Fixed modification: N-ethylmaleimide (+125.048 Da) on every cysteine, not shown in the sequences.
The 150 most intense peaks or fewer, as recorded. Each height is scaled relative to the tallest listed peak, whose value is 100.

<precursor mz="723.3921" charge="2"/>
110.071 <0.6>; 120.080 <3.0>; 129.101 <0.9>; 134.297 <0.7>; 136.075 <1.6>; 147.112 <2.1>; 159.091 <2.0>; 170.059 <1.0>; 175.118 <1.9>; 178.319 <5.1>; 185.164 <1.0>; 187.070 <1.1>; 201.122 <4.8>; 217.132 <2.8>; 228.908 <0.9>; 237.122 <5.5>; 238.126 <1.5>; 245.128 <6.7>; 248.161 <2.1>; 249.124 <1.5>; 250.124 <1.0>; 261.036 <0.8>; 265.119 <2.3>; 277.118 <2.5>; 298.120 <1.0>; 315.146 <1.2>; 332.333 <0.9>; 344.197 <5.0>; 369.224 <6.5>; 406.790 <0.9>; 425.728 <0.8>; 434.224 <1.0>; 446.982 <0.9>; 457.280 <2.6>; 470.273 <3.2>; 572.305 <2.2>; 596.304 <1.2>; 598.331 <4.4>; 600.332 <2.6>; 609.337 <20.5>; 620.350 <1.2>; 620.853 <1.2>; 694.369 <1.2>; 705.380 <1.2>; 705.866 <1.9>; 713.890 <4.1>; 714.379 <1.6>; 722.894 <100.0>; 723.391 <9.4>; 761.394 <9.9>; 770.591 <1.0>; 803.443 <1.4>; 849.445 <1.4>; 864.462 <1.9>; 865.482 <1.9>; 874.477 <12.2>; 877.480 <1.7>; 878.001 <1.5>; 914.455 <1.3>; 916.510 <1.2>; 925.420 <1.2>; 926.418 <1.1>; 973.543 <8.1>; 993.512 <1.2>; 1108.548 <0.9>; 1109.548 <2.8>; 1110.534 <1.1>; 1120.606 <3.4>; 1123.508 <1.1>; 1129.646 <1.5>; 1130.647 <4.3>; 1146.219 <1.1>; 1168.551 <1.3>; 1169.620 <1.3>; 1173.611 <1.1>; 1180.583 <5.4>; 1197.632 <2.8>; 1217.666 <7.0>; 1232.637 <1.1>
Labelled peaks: {"175.118": "y1", "369.224": "y3", "470.273": "y4", "598.331": "y5", "761.394": "y6", "874.477": "y7", "973.543": "y8", "1120.606": "y9", "1217.666": "y10", "609.337": "y10^2", "572.305": "b5", "600.332": "y10-H2O^2", "201.122": "a2", "714.379": "prec-H2O^2", "723.391": "prec^2", "217.132": "PF-CO internal", "245.128": "PF internal", "344.197": "PFV internal", "457.280": "IPFV internal", "120.080": "imm. F", "136.075": "imm. Y"}
Proposed peptide: DIPFVLYQTPPR
Match probability: 99%
Other possibilities: none
Modified residues: none | Elemental formula: C69H104N16O18 | Mass error: -1.2 ppm | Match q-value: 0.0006 | Measured neutral mass: 1444.770 Da | Residues whose order the peaks leave open: D1-I2

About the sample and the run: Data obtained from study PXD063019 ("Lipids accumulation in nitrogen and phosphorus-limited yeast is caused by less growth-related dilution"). The study's record names Yarrowia lipolytica and Rhodotorula toruloides. Conditions of this sample: strain: IFO0880; material: cells; method: label-free data-dependent acquisition, Orbitrap Fusion Lumos. Proteins were digested with trypsin. The spectra were recorded with HCD fragmentation.